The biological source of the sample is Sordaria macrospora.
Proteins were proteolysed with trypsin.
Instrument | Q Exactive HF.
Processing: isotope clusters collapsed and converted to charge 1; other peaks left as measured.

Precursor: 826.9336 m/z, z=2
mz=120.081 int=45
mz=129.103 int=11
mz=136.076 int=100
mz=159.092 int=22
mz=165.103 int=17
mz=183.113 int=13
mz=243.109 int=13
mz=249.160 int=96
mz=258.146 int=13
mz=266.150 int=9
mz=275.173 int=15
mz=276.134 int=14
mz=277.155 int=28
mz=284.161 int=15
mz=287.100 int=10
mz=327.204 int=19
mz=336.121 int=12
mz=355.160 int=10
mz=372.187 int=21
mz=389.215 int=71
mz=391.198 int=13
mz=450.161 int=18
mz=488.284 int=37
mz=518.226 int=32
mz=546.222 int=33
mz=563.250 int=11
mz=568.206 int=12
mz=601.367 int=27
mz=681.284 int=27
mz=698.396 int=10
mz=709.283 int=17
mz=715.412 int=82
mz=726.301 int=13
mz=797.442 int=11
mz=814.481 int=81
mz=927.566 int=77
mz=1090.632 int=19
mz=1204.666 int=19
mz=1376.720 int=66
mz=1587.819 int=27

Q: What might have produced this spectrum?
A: LYGDNYLVNLVNQK (99%)

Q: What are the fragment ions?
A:
275.173 y2
389.215 y3
488.284 y4
601.367 y5
715.412 y6
814.481 y7
927.566 y8
1090.632 y9
1204.666 y10
1376.720 y12
277.155 b2
563.250 b5
726.301 b6
129.103 y1-H2O
258.146 y2-NH3
372.187 y3-NH3
546.222 b5-NH3
709.283 b6-NH3
249.160 a2
243.109 internal NQ
287.100 internal GDN
327.204 internal LVN
336.121 internal YGD
391.198 internal NYL
450.161 internal YGDN
136.076 immonium Y

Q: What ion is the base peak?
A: You are looking at immonium Y at m/z 136.076, which corresponds to the immonium ion of tyrosine.